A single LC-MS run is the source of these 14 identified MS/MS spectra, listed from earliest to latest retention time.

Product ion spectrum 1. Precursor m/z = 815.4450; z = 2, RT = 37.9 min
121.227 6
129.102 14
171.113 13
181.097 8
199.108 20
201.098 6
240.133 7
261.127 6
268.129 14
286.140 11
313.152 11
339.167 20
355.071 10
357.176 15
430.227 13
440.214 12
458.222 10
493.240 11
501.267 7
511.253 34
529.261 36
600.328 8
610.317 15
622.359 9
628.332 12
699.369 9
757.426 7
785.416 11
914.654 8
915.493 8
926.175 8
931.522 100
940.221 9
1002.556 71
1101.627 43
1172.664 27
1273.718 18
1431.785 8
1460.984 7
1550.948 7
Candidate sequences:
- PTSATAVAPSTGSVQKK | fairly confident, 90%
Fragment annotation:
121.227 6 unassigned
129.102 14 y1-18
171.113 13 a2
181.097 8 b2-18
199.108 20 b2
201.098 6 unassigned
240.133 7 unassigned
261.127 6 unassigned
268.129 14 b3-18
286.140 11 b3
313.152 11 unassigned
339.167 20 b4-18
355.071 10 unassigned
357.176 15 b4
430.227 13 a5
440.214 12 b5-18
458.222 10 b5
493.240 11 unassigned
501.267 7 a6
511.253 34 b6-18
529.261 36 b6
600.328 8 unassigned
610.317 15 b7-18
622.359 9 unassigned
628.332 12 b7
699.369 9 b8
757.426 7 unassigned
785.416 11 unassigned
914.654 8 unassigned
915.493 8 unassigned
926.175 8 unassigned
931.522 100 y9
940.221 9 unassigned
1002.556 71 y10
1101.627 43 y11
1172.664 27 y12
1273.718 18 y13
1431.785 8 y15
1460.984 7 unassigned
1550.948 7 unassigned

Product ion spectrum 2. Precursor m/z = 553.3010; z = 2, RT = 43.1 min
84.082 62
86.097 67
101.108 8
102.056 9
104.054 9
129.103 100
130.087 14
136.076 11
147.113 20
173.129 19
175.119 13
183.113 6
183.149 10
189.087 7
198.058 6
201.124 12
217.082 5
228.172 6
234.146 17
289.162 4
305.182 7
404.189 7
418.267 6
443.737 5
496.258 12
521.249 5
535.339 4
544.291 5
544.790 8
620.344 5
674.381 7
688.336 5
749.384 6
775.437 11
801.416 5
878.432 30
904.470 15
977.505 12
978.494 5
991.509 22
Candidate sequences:
- KVEEAMLASK | confident, 99%
Fragment annotation:
84.082 62 imm(K-17)
86.097 67 imm(L/I)
101.108 8 a1
102.056 9 imm(E)
104.054 9 imm(M)
129.103 100 y1-18
130.087 14 y1-17
136.076 11 unassigned
147.113 20 y1
173.129 19 unassigned
175.119 13 unassigned
183.113 6 unassigned
183.149 10 unassigned
189.087 7 unassigned
198.058 6 unassigned
201.124 12 unassigned
217.082 5 unassigned
228.172 6 b2
234.146 17 y2
289.162 4 unassigned
305.182 7 y3
404.189 7 unassigned
418.267 6 y4
443.737 5 unassigned
496.258 12 unassigned
521.249 5 unassigned
535.339 4 unassigned
544.291 5 precursor-18(2+)
544.790 8 precursor-17(2+)
620.344 5 y6
674.381 7 unassigned
688.336 5 b6
749.384 6 y7
775.437 11 unassigned
801.416 5 b7
878.432 30 y8
904.470 15 unassigned
977.505 12 y9
978.494 5 unassigned
991.509 22 unassigned

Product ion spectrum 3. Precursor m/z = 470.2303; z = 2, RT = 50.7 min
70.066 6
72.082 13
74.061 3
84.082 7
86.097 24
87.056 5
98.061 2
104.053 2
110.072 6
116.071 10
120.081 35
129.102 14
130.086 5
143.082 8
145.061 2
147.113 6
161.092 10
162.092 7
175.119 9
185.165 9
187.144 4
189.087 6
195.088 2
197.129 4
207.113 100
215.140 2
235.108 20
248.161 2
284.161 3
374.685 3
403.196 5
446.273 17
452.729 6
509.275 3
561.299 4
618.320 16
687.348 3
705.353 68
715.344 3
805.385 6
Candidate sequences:
- SFSGDSALR | confident, 99%
Fragment annotation:
70.066 6 unassigned
72.082 13 unassigned
74.061 3 unassigned
84.082 7 unassigned
86.097 24 imm(L/I)
87.056 5 unassigned
98.061 2 unassigned
104.053 2 unassigned
110.072 6 unassigned
116.071 10 unassigned
120.081 35 imm(F)
129.102 14 unassigned
130.086 5 unassigned
143.082 8 unassigned
145.061 2 int SG
147.113 6 unassigned
161.092 10 unassigned
162.092 7 unassigned
175.119 9 y1
185.165 9 unassigned
187.144 4 unassigned
189.087 6 unassigned
195.088 2 unassigned
197.129 4 unassigned
207.113 100 a2
215.140 2 unassigned
235.108 20 b2
248.161 2 unassigned
284.161 3 unassigned
374.685 3 unassigned
403.196 5 unassigned
446.273 17 y4
452.729 6 unassigned
509.275 3 unassigned
561.299 4 y5
618.320 16 y6
687.348 3 y7-18
705.353 68 y7
715.344 3 unassigned
805.385 6 unassigned

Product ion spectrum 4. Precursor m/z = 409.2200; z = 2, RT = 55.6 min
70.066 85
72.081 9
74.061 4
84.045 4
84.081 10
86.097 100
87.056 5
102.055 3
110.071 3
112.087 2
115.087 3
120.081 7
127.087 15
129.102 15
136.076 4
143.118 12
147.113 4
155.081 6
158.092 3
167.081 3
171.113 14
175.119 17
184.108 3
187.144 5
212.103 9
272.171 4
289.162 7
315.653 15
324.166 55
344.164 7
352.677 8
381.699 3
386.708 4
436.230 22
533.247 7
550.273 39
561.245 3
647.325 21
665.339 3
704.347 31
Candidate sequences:
- LGPNFNR | confident, 99%
Fragment annotation:
70.066 85 imm(P)
72.081 9 unassigned
74.061 4 unassigned
84.045 4 unassigned
84.081 10 unassigned
86.097 100 imm(L/I)
87.056 5 imm(N)
102.055 3 unassigned
110.071 3 unassigned
112.087 2 imm(R-17)
115.087 3 unassigned
120.081 7 imm(F)
127.087 15 int GP-28
129.102 15 unassigned
136.076 4 unassigned
143.118 12 a2
147.113 4 unassigned
155.081 6 int GP
158.092 3 y1-17
167.081 3 unassigned
171.113 14 b2
175.119 17 y1
184.108 3 int PN-28
187.144 5 unassigned
212.103 9 int PN
272.171 4 unassigned
289.162 7 y2
315.653 15 y5-17(2+)
324.166 55 y5(2+)
344.164 7 y6-17(2+)
352.677 8 y6(2+)
381.699 3 unassigned
386.708 4 unassigned
436.230 22 y3
533.247 7 y4-17
550.273 39 y4
561.245 3 unassigned
647.325 21 y5
665.339 3 unassigned
704.347 31 y6

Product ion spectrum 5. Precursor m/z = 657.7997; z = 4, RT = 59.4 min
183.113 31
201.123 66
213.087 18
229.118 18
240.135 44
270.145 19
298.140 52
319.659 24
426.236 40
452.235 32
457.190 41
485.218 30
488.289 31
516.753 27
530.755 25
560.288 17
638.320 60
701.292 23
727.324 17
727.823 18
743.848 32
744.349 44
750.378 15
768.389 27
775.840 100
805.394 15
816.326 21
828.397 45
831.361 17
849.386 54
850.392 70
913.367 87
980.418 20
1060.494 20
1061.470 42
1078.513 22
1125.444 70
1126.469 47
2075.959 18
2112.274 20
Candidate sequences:
- EVKKDGEYEPAEKPDPDTDYM[Oxidation]R | fairly confident, 90%
Fragment annotation:
183.113 31 unassigned
201.123 66 a2
213.087 18 int PD
229.118 18 b2
240.135 44 unassigned
270.145 19 unassigned
298.140 52 int EPA
319.659 24 unassigned
426.236 40 int PAEK
452.235 32 unassigned
457.190 41 y7(2+)
485.218 30 y3
488.289 31 unassigned
516.753 27 unassigned
530.755 25 b9-18(2+)
560.288 17 unassigned
638.320 60 unassigned
701.292 23 y5
727.324 17 y12(2+)
727.823 18 y12(2+) M+1
743.848 32 b13-17(2+)
744.349 44 b13-17(2+) M+1
750.378 15 unassigned
768.389 27 b7-18
775.840 100 y13(2+)
805.394 15 unassigned
816.326 21 y6
828.397 45 unassigned
831.361 17 y14-18(2+)
849.386 54 unassigned
850.392 70 unassigned
913.367 87 y7
980.418 20 unassigned
1060.494 20 b9-18
1061.470 42 b9-17
1078.513 22 b9
1125.444 70 y9
1126.469 47 unassigned
2075.959 18 unassigned
2112.274 20 unassigned

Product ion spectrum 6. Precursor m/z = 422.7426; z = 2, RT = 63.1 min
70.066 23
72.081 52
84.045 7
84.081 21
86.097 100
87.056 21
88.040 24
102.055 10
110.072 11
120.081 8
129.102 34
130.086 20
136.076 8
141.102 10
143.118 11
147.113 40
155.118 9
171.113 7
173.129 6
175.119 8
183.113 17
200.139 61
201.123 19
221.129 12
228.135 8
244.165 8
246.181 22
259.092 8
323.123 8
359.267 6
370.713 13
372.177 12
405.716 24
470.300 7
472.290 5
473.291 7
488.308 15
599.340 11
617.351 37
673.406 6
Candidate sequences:
- NLEEIVK | confident, 99%
Fragment annotation:
70.066 23 unassigned
72.081 52 imm(V)
84.045 7 imm(E-18)
84.081 21 imm(K-17)
86.097 100 imm(L/I)
87.056 21 a1
88.040 24 unassigned
102.055 10 imm(E)
110.072 11 unassigned
120.081 8 unassigned
129.102 34 y1-18
130.086 20 y1-17
136.076 8 unassigned
141.102 10 unassigned
143.118 11 unassigned
147.113 40 y1
155.118 9 unassigned
171.113 7 unassigned
173.129 6 unassigned
175.119 8 unassigned
183.113 17 unassigned
200.139 61 a2
201.123 19 unassigned
221.129 12 unassigned
228.135 8 b2
244.165 8 unassigned
246.181 22 y2
259.092 8 int EE
323.123 8 unassigned
359.267 6 y3
370.713 13 unassigned
372.177 12 int LEE
405.716 24 unassigned
470.300 7 y4-18
472.290 5 unassigned
473.291 7 unassigned
488.308 15 y4
599.340 11 y5-18
617.351 37 y5
673.406 6 unassigned

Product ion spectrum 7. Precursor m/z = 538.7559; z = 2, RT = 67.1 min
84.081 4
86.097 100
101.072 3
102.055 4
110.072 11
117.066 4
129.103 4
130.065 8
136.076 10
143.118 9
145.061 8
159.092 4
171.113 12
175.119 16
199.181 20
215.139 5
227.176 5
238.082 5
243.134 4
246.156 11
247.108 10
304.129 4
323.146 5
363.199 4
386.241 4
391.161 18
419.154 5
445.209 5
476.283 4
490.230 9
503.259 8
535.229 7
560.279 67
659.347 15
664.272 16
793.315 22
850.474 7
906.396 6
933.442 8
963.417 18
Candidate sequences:
- LGLEENMDR | confident, 99%
Fragment annotation:
84.081 4 unassigned
86.097 100 imm(L/I)
101.072 3 unassigned
102.055 4 imm(E)
110.072 11 unassigned
117.066 4 unassigned
129.103 4 unassigned
130.065 8 unassigned
136.076 10 unassigned
143.118 9 a2
145.061 8 unassigned
159.092 4 unassigned
171.113 12 b2
175.119 16 y1
199.181 20 unassigned
215.139 5 int LE-28
227.176 5 unassigned
238.082 5 unassigned
243.134 4 int LE
246.156 11 unassigned
247.108 10 unassigned
304.129 4 unassigned
323.146 5 unassigned
363.199 4 unassigned
386.241 4 unassigned
391.161 18 unassigned
419.154 5 unassigned
445.209 5 unassigned
476.283 4 unassigned
490.230 9 unassigned
503.259 8 unassigned
535.229 7 y4
560.279 67 unassigned
659.347 15 unassigned
664.272 16 y5
793.315 22 y6
850.474 7 unassigned
906.396 6 y7
933.442 8 unassigned
963.417 18 y8

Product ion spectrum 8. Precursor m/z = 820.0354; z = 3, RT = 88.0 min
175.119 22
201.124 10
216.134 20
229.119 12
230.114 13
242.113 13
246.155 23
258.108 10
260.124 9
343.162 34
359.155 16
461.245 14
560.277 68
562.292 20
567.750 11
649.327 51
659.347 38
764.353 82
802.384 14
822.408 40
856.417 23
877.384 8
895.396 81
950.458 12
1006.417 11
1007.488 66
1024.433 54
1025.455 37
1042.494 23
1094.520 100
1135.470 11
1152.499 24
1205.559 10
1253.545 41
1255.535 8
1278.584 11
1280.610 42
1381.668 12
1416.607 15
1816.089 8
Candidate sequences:
- IDSKPNSNWYTQEMDSTSQAR | confident, 99%
Fragment annotation:
175.119 22 y1
201.124 10 a2
216.134 20 int SK
229.119 12 b2
230.114 13 int TQ
242.113 13 unassigned
246.155 23 y2
258.108 10 int QE
260.124 9 unassigned
343.162 34 unassigned
359.155 16 int TQE
461.245 14 y4
560.277 68 unassigned
562.292 20 y5
567.750 11 y10-18(2+)
649.327 51 y6
659.347 38 unassigned
764.353 82 y7
802.384 14 unassigned
822.408 40 unassigned
856.417 23 b8
877.384 8 y8-18
895.396 81 y8
950.458 12 unassigned
1006.417 11 y9-18
1007.488 66 unassigned
1024.433 54 y9
1025.455 37 unassigned
1042.494 23 b9
1094.520 100 unassigned
1135.470 11 y10-17
1152.499 24 y10
1205.559 10 b10
1253.545 41 y11
1255.535 8 unassigned
1278.584 11 unassigned
1280.610 42 unassigned
1381.668 12 unassigned
1416.607 15 y12
1816.089 8 unassigned

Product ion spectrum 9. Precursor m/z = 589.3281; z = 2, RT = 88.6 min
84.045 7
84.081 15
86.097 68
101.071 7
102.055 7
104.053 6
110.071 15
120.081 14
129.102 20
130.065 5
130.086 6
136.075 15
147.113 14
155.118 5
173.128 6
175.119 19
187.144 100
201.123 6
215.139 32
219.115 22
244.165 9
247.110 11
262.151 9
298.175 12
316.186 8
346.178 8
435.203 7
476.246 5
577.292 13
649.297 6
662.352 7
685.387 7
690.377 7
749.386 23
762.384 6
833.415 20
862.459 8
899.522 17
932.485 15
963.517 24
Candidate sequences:
- TITLSSLM[Oxidation]APK | confident, 99%
Fragment annotation:
84.045 7 unassigned
84.081 15 imm(K-17)
86.097 68 imm(L/I)
101.071 7 unassigned
102.055 7 unassigned
104.053 6 imm(M)
110.071 15 unassigned
120.081 14 unassigned
129.102 20 y1-18
130.065 5 unassigned
130.086 6 y1-17
136.075 15 unassigned
147.113 14 y1
155.118 5 unassigned
173.128 6 int LS-28
175.119 19 unassigned
187.144 100 a2
201.123 6 int LS
215.139 32 b2
219.115 22 unassigned
244.165 9 y2
247.110 11 unassigned
262.151 9 unassigned
298.175 12 b3-18
316.186 8 b3
346.178 8 unassigned
435.203 7 unassigned
476.246 5 unassigned
577.292 13 unassigned
649.297 6 unassigned
662.352 7 y6
685.387 7 y7-64
690.377 7 unassigned
749.386 23 y7
762.384 6 unassigned
833.415 20 unassigned
862.459 8 unassigned
899.522 17 y9-64
932.485 15 unassigned
963.517 24 y9
Another precursor seems to contribute: M[Oxidation]VVALVDMER (2+), giving 175.119: y1; 247.110: b2; 346.178: b3; 435.203: y3; 649.297: y5; 762.384: y6; 833.415: y7; 932.485: y8

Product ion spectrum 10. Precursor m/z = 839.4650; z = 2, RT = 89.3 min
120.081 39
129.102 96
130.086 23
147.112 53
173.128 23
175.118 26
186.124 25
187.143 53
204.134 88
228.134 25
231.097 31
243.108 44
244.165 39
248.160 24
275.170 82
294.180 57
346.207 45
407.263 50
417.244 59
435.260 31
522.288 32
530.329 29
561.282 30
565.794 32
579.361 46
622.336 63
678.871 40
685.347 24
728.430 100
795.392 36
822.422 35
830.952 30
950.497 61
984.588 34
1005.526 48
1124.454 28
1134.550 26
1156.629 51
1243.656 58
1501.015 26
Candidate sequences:
- [Gln->pyro-Glu]-QPILSGDKQPTLAAAGK | confident, 99%
Fragment annotation:
120.081 39 unassigned
129.102 96 y1-18
130.086 23 y1-17
147.112 53 y1
173.128 23 unassigned
175.118 26 unassigned
186.124 25 y2-18
187.143 53 unassigned
204.134 88 y2
228.134 25 unassigned
231.097 31 unassigned
243.108 44 unassigned
244.165 39 unassigned
248.160 24 unassigned
275.170 82 y3
294.180 57 a3
346.207 45 y4
407.263 50 a4
417.244 59 y5
435.260 31 b4
522.288 32 b5
530.329 29 y6
561.282 30 unassigned
565.794 32 b11-18(2+)
579.361 46 unassigned
622.336 63 y13(2+)
678.871 40 y14(2+)
685.347 24 unassigned
728.430 100 y8
795.392 36 unassigned
822.422 35 b8
830.952 30 precursor-17(2+)
950.497 61 b9
984.588 34 y10
1005.526 48 unassigned
1124.454 28 unassigned
1134.550 26 unassigned
1156.629 51 y12
1243.656 58 y13
1501.015 26 unassigned

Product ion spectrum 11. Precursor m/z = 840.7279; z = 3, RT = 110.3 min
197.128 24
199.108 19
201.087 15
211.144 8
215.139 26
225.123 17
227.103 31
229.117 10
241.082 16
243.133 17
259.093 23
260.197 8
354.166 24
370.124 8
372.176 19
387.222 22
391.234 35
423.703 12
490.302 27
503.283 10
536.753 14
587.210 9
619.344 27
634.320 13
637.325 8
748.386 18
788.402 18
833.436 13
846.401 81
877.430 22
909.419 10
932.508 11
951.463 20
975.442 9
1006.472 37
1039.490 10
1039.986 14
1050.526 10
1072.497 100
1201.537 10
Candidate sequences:
- EIEAPPPVVEEEEPEPDMNEIK | confident, 99%
Fragment annotation:
197.128 24 int PV
199.108 19 int EP-28
201.087 15 int EA
211.144 8 unassigned
215.139 26 a2
225.123 17 b2-18
227.103 31 int EP
229.117 10 int VE
241.082 16 int EE-18
243.133 17 b2
259.093 23 int EE
260.197 8 y2
354.166 24 b3-18
370.124 8 unassigned
372.176 19 b3
387.222 22 unassigned
391.234 35 int PPPV
423.703 12 y7(2+)
490.302 27 int PPPVV
503.283 10 y4
536.753 14 y9(2+)
587.210 9 int PDMNE
619.344 27 int PPPVVE
634.320 13 y5
637.325 8 b6
748.386 18 unassigned
788.402 18 unassigned
833.436 13 b8
846.401 81 y7
877.430 22 unassigned
909.419 10 unassigned
932.508 11 b9
951.463 20 unassigned
975.442 9 y8
1006.472 37 unassigned
1039.490 10 y18(2+)
1039.986 14 y18(2+) M+1
1050.526 10 unassigned
1072.497 100 y9
1201.537 10 y10

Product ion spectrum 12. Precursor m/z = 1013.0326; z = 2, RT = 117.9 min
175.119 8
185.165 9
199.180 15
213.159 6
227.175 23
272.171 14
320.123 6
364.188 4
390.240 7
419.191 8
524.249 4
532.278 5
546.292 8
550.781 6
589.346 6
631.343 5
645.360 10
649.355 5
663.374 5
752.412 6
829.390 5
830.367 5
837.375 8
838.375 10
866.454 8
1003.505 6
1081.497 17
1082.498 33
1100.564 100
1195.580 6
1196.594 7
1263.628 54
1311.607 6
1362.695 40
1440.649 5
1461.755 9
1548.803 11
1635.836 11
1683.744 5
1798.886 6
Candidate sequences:
- ILYSSVVYPHNYGFIPR | confident, 99%
Fragment annotation:
175.119 8 y1
185.165 9 unassigned
199.180 15 a2
213.159 6 unassigned
227.175 23 b2
272.171 14 y2
320.123 6 unassigned
364.188 4 int LYS
390.240 7 b3
419.191 8 unassigned
524.249 4 unassigned
532.278 5 unassigned
546.292 8 b5-18
550.781 6 y9(2+)
589.346 6 y5
631.343 5 unassigned
645.360 10 b6-18
649.355 5 unassigned
663.374 5 b6
752.412 6 y6
829.390 5 unassigned
830.367 5 unassigned
837.375 8 unassigned
838.375 10 unassigned
866.454 8 y7
1003.505 6 y8
1081.497 17 unassigned
1082.498 33 unassigned
1100.564 100 y9
1195.580 6 unassigned
1196.594 7 unassigned
1263.628 54 y10
1311.607 6 unassigned
1362.695 40 y11
1440.649 5 unassigned
1461.755 9 y12
1548.803 11 y13
1635.836 11 y14
1683.744 5 unassigned
1798.886 6 y15

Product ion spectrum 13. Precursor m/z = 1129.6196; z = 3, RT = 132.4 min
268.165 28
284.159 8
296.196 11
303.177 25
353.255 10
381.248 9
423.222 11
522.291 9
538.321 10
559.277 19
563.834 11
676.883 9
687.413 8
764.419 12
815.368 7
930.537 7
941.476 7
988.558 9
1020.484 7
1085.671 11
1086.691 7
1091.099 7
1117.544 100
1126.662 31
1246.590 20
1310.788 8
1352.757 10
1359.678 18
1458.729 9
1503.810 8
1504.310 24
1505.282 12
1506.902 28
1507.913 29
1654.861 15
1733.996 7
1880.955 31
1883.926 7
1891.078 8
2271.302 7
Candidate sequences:
- VAPIPPSPVKVPQPVPEPVVLEPPQMFVDQR | fairly confident, 90%
Fragment annotation:
268.165 28 b3
284.159 8 int SPV
296.196 11 int PVV
303.177 25 y2
353.255 10 a4
381.248 9 b4
423.222 11 int PVPE
522.291 9 int PEPVV
538.321 10 int PVVLE
559.277 19 y9(2+)
563.834 11 unassigned
676.883 9 unassigned
687.413 8 unassigned
764.419 12 unassigned
815.368 7 unassigned
930.537 7 unassigned
941.476 7 unassigned
988.558 9 unassigned
1020.484 7 y8
1085.671 11 b11
1086.691 7 unassigned
1091.099 7 unassigned
1117.544 100 y9
1126.662 31 b22-18(2+)
1246.590 20 y10
1310.788 8 b13
1352.757 10 unassigned
1359.678 18 y11
1458.729 9 y12
1503.810 8 y27(2+)
1504.310 24 y27(2+) M+1
1505.282 12 unassigned
1506.902 28 b15
1507.913 29 b15 M+1
1654.861 15 y14
1733.996 7 unassigned
1880.955 31 y16
1883.926 7 unassigned
1891.078 8 unassigned
2271.302 7 unassigned

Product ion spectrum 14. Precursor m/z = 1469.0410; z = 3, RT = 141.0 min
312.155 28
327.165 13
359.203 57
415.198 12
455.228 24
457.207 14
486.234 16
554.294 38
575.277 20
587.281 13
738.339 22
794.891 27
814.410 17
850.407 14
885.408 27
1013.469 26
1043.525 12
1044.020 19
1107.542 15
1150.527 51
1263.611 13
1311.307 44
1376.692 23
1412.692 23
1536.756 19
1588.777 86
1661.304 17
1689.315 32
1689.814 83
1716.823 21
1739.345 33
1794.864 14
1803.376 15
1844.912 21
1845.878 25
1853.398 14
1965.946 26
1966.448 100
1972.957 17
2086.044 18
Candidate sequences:
- [Acetyl]-ATPYPGATQVGSYFVGQYYQVLQQQPDLIHQFYSEPSR | fairly confident, 90%
Fragment annotation:
312.155 28 b3
327.165 13 int PGAT
359.203 57 y3
415.198 12 int PYPG
455.228 24 int PGATQ
457.207 14 b4-18
486.234 16 int PYPGA
554.294 38 int PGATQV
575.277 20 y5
587.281 13 int PYPGAT
738.339 22 y6
794.891 27 y13(2+)
814.410 17 unassigned
850.407 14 y14-17(2+)
885.408 27 y7
1013.469 26 y8
1043.525 12 y17(2+)
1044.020 19 y17(2+) M+1
1107.542 15 unassigned
1150.527 51 y9
1263.611 13 y10
1311.307 44 unassigned
1376.692 23 y11
1412.692 23 y23(2+)
1536.756 19 unassigned
1588.777 86 y13
1661.304 17 unassigned
1689.315 32 y28(2+)
1689.814 83 y28(2+) M+1
1716.823 21 y14
1739.345 33 unassigned
1794.864 14 unassigned
1803.376 15 unassigned
1844.912 21 y15
1845.878 25 unassigned
1853.398 14 y31(2+)
1965.946 26 y34(2+)
1966.448 100 y34(2+) M+1
1972.957 17 y16
2086.044 18 y17

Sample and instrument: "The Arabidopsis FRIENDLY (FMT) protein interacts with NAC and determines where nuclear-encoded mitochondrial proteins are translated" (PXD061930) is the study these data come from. The sample was obtained from Arabidopsis thaliana. Conditions of this sample: material: seedlings; time: 8 days growth, 6 h biotin labelling; medium: liquid medium; extract: streptavidin-purified biotinylated proteins, on-bead trypsin digest. The proteins underwent trypsin digestion. Tandem mass spectra were obtained on Q Exactive Plus.